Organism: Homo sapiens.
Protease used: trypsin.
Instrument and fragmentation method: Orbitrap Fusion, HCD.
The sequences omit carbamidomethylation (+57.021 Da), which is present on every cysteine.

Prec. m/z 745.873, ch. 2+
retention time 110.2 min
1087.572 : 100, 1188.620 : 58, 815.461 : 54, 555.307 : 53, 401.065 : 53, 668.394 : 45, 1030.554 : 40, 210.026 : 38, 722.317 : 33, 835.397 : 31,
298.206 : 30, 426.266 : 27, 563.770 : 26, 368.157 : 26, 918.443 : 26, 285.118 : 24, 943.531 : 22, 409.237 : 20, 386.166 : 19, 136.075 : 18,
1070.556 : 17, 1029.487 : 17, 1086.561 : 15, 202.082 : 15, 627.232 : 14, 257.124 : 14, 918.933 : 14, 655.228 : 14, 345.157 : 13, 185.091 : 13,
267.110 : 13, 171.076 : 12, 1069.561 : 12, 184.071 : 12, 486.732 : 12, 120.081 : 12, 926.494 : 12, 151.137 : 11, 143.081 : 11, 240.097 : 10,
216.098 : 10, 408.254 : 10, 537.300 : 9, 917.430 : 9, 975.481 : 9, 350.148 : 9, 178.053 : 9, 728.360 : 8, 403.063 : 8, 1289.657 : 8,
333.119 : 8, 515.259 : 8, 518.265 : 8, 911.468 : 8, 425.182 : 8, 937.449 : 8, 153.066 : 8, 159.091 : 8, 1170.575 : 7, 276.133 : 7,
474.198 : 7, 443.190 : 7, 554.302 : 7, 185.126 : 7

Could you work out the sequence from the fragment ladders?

Precursor: m/z 745.873; charge: 2+; neutral mass: 1489.731 Da.

y ladder (C-terminus first), start = water + proton (19.018):
y1 151.137: +132.119 = K(+4.03)
y2 298.206: +147.069 = F
y3 426.266: +128.060 = Q
y4 555.307: +129.041 = E
y5 668.394: +113.087 = L/I
y6 815.461: +147.067 = F
y8 1030.554: +215.093 = tentatively N + T, or Q + S, order unknown
y9 1087.572: +57.018 = G
y10 1188.620: +101.048 = T
y11 1289.657: +101.037 = T
Last y ion to whole peptide (MH+): 201.08 = tentatively N + S, order unknown

The steps fix <201.08>TTG<215.093>FLEQFK[Label:2H(4)], where a mass stands for residues that they leave open. Mass does not tell L from I, so L stands for either.

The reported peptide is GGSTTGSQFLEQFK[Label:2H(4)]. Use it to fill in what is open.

- GGS: calculated 201.075, observed 201.08
- SQ: calculated 215.091, observed 215.093
Its calculated mass is 1489.735 Da, and the precursor gives 1489.731.

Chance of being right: 0.99
Matched peaks:
y1: 151.137
y2: 298.206
y3: 426.266
y4: 555.307
y5: 668.394
y6: 815.461
y8: 1030.554
y9: 1087.572
y10: 1188.620
y11: 1289.657
b3: 202.082
y3-18: 408.254
y3-17: 409.237
y4-18: 537.300
y7-17: 926.494
y9-18: 1069.561
y9-17: 1070.556
b3-18: 184.071
b4-18: 285.118
b5-18: 386.166
b6-18: 443.190
b10-18: 918.443
internal-SQ: 216.098
internal-QF: 276.133
internal-QFLE: 518.265
imm(F): 120.081